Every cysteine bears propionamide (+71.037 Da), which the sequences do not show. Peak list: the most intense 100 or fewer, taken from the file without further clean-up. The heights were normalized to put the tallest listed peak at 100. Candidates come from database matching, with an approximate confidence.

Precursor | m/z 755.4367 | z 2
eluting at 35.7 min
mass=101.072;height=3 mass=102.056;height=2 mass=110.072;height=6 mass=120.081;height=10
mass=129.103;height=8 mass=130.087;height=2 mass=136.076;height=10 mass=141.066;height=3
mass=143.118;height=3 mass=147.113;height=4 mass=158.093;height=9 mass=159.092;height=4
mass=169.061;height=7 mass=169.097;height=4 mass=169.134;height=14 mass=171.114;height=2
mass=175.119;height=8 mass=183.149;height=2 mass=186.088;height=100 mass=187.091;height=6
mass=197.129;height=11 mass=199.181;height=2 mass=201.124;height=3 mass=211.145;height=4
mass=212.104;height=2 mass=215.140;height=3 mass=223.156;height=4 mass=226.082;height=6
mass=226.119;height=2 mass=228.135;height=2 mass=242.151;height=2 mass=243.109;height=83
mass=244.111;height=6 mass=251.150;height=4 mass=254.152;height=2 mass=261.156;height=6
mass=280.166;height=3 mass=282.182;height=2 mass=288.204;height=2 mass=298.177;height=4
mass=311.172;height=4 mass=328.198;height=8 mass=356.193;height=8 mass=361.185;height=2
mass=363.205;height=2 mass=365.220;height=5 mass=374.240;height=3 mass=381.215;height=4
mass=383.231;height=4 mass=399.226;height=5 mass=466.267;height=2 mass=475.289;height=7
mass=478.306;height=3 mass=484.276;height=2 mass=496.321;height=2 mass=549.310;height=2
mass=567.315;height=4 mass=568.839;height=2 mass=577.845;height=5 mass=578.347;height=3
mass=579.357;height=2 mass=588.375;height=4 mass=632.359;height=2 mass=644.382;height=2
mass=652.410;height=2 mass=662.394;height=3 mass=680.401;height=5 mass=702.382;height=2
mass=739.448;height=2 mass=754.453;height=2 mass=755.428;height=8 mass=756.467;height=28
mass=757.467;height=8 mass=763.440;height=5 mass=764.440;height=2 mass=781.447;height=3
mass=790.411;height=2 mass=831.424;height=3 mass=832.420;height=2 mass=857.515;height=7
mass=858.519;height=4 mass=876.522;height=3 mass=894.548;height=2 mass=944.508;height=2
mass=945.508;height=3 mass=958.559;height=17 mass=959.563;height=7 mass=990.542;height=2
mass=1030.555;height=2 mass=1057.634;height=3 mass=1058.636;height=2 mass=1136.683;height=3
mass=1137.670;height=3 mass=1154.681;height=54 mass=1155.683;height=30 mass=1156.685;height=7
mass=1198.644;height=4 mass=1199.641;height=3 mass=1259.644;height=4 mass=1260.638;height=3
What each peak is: 147.113: y1, 261.156: y2, 374.240: y3, 475.289: y4, 588.375: y5, 857.515: y8, 958.559: y9, 1057.634: y10, 1154.681: y11, 577.845: y11++, 186.088: b2, 243.109: b3, 356.193: b4, 129.103: y1-H2O, 130.087: y1-NH3, 568.839: y11-H2O++, 169.061: b2-NH3, 226.082: b3-NH3, 158.093: a2, 328.198: a4, 143.118: int GL-CO, 169.097: int PA, 169.134: int PV-CO, 171.114: int GL, 183.149: int LP-CO, 197.129: int PV, 201.124: int VT, 211.145: int LP, 215.140: int LT, 228.135: int IN, 242.151: int AGL, 280.166: int PVT-H2O, 282.182: int PAL, 298.177: int PVT, 383.231: int TPAL, 399.226: int PVTT, 567.315: int PVTTPA, 187.091: b2 isotope, 244.111: b3 isotope, 578.347: y11++ isotope, 858.519: y8 isotope, 959.563: y9 isotope, 1058.636: y10 isotope, 1155.683: y11 isotope, 1156.685: y11 2nd isotope
Interpretation: NAGLPVTTPALTINK
How sure: 99%
Error: +1.7 ppm | Matched intensity: 70% | Backbone bonds with an ion: 11 of 14 | Precursor neutral mass: 1508.859 Da | Specificity: one end was not made by the enzyme | Order not fixed by the main ion series: N1-A2, T8-A10

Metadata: The digestion used trypsin. Which instrument? Q Exactive.